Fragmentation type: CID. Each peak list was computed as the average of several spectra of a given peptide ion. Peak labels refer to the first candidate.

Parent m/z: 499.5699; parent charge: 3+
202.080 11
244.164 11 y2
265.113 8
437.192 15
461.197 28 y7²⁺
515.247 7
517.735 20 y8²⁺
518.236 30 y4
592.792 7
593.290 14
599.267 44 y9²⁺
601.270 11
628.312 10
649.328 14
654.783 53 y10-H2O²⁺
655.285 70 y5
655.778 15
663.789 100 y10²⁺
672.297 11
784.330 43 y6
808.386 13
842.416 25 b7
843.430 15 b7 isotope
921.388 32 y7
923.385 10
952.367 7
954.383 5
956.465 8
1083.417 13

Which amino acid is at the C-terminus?
Lysine (K).

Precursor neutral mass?
A neutral mass of 1495.688 Da follows from (m/z − 1.00728) × 3.

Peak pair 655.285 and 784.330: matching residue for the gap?
Delta = 129.045; match: glutamate (E) (residue mass 129.043).

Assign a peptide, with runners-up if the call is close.
  GLEYLHEHC(cam)NPK (high, 99%)

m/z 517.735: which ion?
m/z 517.735: y8²⁺, the last 8 residues (LHEHCNPK), charge 2+.

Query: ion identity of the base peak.
Identity of m/z 663.789: y10²⁺ - the last 10 residues (EYLHEHCNPK), charge 2+.

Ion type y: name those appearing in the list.
y2, y4, y5, y6, y7, y8, y9 and y10.